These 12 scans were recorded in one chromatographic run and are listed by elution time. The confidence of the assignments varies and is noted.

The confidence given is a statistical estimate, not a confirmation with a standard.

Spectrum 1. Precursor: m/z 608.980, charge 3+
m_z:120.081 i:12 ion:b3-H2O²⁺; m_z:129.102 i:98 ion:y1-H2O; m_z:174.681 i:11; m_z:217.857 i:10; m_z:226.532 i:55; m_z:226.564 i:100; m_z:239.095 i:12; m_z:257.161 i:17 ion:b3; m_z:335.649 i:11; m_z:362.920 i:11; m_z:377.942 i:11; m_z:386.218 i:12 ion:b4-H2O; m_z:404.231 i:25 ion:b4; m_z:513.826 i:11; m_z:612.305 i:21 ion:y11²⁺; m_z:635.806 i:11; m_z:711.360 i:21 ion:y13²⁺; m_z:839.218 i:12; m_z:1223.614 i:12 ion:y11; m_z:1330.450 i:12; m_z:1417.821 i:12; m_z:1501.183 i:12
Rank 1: AGKFPTPVSHAEDLNNK (prob. 60%)

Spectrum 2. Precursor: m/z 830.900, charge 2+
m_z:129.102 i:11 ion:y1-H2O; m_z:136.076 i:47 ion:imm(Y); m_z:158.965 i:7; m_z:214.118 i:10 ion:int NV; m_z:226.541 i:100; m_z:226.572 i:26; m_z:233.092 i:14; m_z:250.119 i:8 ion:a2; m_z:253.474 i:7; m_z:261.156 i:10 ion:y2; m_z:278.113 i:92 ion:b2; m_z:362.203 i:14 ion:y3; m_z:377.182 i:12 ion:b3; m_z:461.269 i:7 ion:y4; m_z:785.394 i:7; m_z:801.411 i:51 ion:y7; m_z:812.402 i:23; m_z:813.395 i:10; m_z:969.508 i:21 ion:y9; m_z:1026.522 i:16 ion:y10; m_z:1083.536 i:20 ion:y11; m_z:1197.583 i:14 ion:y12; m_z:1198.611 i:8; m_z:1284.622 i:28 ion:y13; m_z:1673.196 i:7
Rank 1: YNVSNGGPAPENVTNK (prob. 99%)
Modified residues: none
Cleavages seen: 10 of 15

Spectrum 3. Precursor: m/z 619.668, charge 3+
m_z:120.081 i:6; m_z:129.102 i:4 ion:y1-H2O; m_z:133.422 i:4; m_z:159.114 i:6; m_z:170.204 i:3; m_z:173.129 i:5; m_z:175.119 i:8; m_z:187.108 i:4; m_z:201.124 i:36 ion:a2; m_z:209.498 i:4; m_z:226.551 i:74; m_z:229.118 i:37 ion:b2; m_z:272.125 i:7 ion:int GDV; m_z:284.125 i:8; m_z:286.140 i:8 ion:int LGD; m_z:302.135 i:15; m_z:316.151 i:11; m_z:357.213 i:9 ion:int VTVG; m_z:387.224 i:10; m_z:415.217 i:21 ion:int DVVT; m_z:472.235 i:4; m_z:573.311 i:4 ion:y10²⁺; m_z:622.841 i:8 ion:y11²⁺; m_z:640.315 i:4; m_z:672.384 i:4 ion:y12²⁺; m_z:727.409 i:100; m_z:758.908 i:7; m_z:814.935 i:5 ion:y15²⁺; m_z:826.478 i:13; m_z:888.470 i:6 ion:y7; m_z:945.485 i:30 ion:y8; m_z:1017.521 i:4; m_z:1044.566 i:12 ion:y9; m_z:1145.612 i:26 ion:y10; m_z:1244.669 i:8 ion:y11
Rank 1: VELGDVVTVGQC(cam)RPLSK (prob. 90%)
Modified residues: carbamidomethylation on C12
Cleavages seen: 7 of 16
From protein: Small ribosomal subunit protein uS17 N-terminal domain-containing protein (FOMPIDRAFT_1021997, S8EJF2)
Location: 117-133

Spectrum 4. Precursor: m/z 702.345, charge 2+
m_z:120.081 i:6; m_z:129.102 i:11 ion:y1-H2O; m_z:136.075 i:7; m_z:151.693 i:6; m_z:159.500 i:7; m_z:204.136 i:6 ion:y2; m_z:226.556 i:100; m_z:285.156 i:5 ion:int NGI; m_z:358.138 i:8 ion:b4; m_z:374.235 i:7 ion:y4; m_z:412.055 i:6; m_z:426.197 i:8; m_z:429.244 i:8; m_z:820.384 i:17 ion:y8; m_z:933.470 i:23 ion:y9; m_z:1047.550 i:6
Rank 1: GENGILADEMGLGK (prob. 90%)
Modified residues: none
Cleavages seen: 5 of 13

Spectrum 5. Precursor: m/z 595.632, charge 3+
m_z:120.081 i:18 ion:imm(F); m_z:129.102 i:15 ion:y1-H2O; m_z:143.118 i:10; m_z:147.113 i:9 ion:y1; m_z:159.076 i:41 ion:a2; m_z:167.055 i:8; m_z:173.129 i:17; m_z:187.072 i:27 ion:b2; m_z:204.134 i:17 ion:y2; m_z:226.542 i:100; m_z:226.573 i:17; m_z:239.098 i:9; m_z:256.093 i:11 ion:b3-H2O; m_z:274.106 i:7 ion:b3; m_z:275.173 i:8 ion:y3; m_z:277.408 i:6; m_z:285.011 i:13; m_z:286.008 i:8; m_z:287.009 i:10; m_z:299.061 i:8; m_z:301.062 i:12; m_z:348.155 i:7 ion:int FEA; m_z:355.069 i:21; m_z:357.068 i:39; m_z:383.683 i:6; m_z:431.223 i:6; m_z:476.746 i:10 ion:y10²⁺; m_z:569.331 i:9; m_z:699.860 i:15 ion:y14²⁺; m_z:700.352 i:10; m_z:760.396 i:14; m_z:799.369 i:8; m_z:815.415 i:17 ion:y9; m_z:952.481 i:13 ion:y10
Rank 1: DASIFEAVHGSAPDIAGK (prob. 90%)
Modified residues: none
Cleavages seen: 8 of 17

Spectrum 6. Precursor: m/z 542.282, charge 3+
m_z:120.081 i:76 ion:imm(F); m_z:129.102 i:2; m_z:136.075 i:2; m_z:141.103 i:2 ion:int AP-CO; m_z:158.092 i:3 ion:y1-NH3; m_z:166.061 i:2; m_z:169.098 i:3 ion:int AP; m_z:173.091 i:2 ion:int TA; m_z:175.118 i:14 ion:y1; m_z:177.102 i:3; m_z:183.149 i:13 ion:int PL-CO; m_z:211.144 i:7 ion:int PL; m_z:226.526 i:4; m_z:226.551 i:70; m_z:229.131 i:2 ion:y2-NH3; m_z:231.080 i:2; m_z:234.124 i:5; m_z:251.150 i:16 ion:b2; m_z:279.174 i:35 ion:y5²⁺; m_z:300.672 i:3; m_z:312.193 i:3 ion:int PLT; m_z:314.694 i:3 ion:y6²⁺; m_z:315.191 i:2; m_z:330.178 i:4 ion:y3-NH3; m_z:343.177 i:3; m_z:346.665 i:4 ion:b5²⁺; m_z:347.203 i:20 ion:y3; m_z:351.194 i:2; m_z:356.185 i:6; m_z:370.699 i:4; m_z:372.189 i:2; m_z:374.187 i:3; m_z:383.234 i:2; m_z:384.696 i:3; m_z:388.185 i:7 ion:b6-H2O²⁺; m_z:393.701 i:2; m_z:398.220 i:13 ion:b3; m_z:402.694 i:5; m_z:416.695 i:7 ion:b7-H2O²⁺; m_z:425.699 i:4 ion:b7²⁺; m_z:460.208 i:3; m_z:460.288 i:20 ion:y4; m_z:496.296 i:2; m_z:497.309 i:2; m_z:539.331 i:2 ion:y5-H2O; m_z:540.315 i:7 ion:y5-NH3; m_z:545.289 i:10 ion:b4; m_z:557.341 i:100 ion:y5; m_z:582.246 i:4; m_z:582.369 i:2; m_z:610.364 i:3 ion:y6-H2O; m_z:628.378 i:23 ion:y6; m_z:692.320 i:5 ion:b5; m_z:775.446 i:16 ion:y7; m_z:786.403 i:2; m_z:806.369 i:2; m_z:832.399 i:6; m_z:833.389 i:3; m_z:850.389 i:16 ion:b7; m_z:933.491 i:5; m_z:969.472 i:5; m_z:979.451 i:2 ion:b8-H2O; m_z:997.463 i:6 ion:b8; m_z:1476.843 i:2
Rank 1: LHFFM(ox)TGFAPLTAR (prob. 99%)
Modified residues: oxidation on M5
Cleavages seen: 10 of 13

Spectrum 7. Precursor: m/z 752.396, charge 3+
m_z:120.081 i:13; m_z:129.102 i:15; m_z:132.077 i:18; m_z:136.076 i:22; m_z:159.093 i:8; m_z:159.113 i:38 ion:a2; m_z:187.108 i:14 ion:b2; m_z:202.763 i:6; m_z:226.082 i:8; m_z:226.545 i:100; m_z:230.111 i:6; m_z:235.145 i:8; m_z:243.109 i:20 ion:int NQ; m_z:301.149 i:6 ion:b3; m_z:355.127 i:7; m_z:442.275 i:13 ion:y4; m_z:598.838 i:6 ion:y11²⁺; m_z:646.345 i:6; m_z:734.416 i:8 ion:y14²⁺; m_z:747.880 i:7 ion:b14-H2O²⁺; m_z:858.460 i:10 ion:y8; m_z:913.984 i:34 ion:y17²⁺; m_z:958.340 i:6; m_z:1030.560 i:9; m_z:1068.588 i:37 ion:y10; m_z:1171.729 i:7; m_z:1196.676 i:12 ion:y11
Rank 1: SVNQPMMTGIKPIDAMVPIGR (prob. 90%)
Modified residues: none
Cleavages seen: 8 of 20

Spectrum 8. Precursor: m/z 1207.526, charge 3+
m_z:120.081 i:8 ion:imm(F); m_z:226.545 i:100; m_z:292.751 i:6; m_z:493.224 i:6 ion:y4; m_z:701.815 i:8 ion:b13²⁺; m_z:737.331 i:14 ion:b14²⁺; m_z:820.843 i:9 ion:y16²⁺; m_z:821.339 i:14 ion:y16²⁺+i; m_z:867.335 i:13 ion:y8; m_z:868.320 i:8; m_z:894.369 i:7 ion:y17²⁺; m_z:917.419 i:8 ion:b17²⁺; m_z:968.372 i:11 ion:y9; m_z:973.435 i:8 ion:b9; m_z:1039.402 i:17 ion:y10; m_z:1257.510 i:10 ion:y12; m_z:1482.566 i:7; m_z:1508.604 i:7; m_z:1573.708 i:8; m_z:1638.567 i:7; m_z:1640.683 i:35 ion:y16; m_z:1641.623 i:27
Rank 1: ATQTFTGHESDINAVNFFPNGDAFATGSDDASC(cam)R (prob. 90%)
Modified residues: carbamidomethylation on C33
Cleavages seen: 10 of 33
From protein: G-protein beta subunit (DAEQUDRAFT_685327, A0A165T4Z8)
Location: 228-261

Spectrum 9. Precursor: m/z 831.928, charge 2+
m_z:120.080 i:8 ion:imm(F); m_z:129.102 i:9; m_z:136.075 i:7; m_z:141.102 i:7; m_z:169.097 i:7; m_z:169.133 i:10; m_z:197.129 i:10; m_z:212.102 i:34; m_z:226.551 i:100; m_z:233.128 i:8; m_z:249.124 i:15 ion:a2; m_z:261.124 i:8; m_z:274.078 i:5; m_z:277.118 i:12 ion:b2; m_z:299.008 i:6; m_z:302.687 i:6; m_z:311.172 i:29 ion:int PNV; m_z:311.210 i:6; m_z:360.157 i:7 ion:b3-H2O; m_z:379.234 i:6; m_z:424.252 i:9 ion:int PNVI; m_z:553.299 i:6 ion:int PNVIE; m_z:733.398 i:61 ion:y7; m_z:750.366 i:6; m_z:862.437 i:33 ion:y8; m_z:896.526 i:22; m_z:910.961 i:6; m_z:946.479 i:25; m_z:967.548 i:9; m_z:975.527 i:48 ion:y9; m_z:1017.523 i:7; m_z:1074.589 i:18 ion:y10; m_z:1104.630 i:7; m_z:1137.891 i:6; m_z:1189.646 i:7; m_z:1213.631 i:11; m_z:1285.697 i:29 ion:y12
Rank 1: EFTPNVIEPSFGLGR (prob. 90%)
Modified residues: none
Cleavages seen: 6 of 14
From protein: glycine--tRNA ligase (FOMPIDRAFT_1112855, S8EPC4)
Location: 495-509

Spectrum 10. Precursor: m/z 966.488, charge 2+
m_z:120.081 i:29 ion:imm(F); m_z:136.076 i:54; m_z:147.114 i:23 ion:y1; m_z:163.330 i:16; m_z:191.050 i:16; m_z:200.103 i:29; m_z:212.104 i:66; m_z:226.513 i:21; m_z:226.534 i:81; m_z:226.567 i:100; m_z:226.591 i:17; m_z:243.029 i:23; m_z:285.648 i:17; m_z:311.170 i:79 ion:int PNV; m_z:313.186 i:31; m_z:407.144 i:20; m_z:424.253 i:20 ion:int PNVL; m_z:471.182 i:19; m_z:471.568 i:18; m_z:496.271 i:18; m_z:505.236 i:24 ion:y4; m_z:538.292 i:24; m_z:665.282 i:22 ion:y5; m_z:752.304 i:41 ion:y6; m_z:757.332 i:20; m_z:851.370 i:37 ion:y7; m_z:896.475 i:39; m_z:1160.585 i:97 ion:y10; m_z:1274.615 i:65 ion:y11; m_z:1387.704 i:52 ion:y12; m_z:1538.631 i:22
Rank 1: FSPNVLNPVIVSC(cam)GWDK (prob. 99%)
Modified residues: carbamidomethylation on C13
Cleavages seen: 8 of 16

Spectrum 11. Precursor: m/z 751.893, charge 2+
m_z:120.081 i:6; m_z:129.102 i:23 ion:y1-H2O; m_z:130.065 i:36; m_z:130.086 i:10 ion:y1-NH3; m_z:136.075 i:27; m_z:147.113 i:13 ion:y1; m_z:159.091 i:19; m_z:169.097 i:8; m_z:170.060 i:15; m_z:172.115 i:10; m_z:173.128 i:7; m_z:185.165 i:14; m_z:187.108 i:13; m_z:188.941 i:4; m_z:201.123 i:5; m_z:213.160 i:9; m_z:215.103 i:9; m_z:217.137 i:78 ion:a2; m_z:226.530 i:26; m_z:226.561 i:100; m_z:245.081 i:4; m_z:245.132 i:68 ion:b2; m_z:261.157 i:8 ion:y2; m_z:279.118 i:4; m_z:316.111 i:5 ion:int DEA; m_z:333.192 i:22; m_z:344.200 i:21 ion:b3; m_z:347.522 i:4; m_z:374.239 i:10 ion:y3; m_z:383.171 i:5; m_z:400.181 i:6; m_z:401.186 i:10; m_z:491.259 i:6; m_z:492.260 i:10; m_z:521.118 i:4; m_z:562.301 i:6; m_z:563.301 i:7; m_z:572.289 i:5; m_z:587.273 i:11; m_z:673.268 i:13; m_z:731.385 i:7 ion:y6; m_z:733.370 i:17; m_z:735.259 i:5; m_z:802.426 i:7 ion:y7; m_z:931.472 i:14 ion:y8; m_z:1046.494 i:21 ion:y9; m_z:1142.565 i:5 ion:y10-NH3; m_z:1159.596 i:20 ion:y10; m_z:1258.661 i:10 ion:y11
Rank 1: MLVLDEADELLNK (prob. 99%)
Modified residues: none
Cleavages seen: 9 of 12

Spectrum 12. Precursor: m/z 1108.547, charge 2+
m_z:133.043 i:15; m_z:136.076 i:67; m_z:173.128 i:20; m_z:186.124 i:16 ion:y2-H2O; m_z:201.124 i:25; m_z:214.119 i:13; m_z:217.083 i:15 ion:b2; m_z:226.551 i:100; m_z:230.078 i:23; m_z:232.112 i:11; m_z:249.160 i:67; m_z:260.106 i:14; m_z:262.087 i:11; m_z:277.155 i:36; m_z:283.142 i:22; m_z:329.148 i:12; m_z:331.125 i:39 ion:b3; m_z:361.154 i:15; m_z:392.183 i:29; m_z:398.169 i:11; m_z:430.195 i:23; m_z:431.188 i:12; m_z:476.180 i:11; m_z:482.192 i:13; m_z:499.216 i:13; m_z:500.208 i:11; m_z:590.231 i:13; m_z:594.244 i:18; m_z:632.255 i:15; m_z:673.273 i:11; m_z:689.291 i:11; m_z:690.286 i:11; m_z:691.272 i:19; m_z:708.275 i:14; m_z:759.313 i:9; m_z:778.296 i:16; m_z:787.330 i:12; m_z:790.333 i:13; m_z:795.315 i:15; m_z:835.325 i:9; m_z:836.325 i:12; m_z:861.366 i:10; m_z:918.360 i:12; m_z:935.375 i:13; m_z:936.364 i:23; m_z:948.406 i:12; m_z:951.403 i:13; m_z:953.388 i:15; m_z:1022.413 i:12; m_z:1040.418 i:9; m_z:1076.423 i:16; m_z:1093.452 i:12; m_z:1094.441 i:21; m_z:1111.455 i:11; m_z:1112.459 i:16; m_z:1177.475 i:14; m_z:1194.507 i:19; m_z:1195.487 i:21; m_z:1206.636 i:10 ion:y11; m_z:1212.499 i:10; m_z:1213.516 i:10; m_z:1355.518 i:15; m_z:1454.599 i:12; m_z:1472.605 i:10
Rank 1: DTNGSQFFITTVVTSWLDGK (prob. 60%)

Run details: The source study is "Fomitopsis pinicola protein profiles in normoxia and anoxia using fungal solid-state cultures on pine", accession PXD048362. The sample derives from Fomitopsis pinicola. The digesting enzyme was trypsin. Measured on Orbitrap Exploris 480.